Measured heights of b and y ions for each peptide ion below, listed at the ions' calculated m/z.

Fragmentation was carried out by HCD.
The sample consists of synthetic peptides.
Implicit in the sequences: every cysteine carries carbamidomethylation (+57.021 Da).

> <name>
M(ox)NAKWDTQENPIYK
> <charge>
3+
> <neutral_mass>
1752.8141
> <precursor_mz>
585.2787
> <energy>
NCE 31
147.1128: 377 "y1"
260.6601: 97 "y4^2"
262.0856: 269 "b2"
310.1761: 891 "y2"
333.1227: 223 "b3"
381.6656: 61 "b6^2"
423.2602: 47 "y3"
432.1895: 171 "b7^2"
461.2177: 40 "b4"
496.2187: 61 "b8^2"
520.3130: 999 "y4"
560.7401: 59 "b9^2"
617.7615: 104 "b10^2"
634.3559: 597 "y5"
647.2970: 102 "b5"
647.3091: 102 "y10^2"
711.3566: 175 "y11^2"
746.8752: 153 "y12^2"
762.3239: 221 "b6"
763.3985: 967 "y6"
803.8966: 46 "y13^2"
863.3716: 127 "b7"
891.4570: 346 "y7"
991.4302: 37 "b8"
992.5048: 181 "y8"
1107.5317: 142 "y9"
1234.5157: 41 "b10"
1293.6110: 133 "y10"

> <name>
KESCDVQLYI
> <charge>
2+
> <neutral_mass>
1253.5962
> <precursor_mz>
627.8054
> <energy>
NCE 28
132.1019: 201 "y1"
258.1448: 13 "b2"
295.1652: 809 "y2"
310.6208: 18 "b5^2"
345.1768: 13 "b3"
360.1551: 111 "b6^2"
408.2493: 38 "y3"
424.1844: 290 "b7^2"
480.7264: 139 "b8^2"
505.2075: 14 "b4"
536.3079: 15 "y4"
562.2581: 23 "b9^2"
620.2344: 103 "b5"
719.3029: 213 "b6"
847.3615: 655 "b7"
960.4455: 999 "b8"
1123.5088: 140 "b9"
1126.5085: 6 "y9"

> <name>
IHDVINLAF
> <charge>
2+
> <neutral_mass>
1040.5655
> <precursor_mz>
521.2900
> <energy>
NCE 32
166.0863: 518 "y1"
233.1264: 17 "b4^2"
237.1234: 169 "y2"
251.1503: 93 "b2"
289.6685: 15 "b5^2"
346.6899: 97 "b6^2"
366.1772: 107 "b3"
403.2320: 35 "b7^2"
465.2456: 249 "b4"
578.3297: 203 "b5"
692.3726: 999 "b6"
805.4567: 373 "b7"
876.4938: 68 "b8"

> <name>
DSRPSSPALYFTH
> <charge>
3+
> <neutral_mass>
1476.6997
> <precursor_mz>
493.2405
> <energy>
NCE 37
129.0659: 7 "y2^2"
156.0768: 999 "y1"
203.0663: 10 "b2"
257.1244: 447 "y2"
272.1297: 10 "b5^2"
284.1317: 24 "y4^2"
340.6738: 10 "y5^2"
359.1674: 113 "b3"
364.1721: 45 "b7^2"
399.6907: 16 "b8^2"
404.1928: 252 "y3"
424.7187: 38 "y7^2"
456.2201: 14 "b4"
543.2521: 74 "b5"
567.2562: 229 "y4"
630.2842: 623 "b6"
680.3402: 110 "y5"
727.3369: 10 "b7"
751.3774: 77 "y6"
798.3741: 354 "b8"
848.4301: 17 "y7"
911.4581: 54 "b9"